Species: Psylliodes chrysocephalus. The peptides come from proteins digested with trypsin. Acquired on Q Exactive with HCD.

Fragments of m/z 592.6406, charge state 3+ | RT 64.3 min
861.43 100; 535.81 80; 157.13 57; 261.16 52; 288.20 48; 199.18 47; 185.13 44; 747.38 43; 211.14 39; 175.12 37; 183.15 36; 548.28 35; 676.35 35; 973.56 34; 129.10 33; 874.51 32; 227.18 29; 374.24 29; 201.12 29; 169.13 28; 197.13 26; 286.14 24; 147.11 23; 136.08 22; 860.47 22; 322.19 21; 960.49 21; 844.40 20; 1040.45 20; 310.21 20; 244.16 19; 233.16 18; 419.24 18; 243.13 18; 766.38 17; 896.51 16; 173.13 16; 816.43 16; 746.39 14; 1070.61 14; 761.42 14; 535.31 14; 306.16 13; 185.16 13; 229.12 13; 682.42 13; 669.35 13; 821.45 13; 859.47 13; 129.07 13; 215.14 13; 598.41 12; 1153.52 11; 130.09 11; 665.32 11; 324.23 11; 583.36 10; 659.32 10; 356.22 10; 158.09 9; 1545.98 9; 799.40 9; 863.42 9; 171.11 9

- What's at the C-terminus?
  That is arginine (R).

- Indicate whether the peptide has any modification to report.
  No, none.

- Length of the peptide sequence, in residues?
  16 residues in total.

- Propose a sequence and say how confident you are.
  #1 ALLGAENFVNAQEIMR (prob. 0.99)

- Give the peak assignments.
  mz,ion
861.43,y7
157.13,a2
185.13,b2
747.38,y6
175.12,y1
548.28,y4
676.35,y5
960.49,y8
844.40,y7-17
419.24,y3
816.43,b8
306.16,y2
669.35,b7
659.32,y5-17
158.09,y1-17
799.40,b8-17

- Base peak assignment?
  The peak at m/z 861.43 is the ion y7, which here means the last 7 residues (NAQEIMR), charge 1+.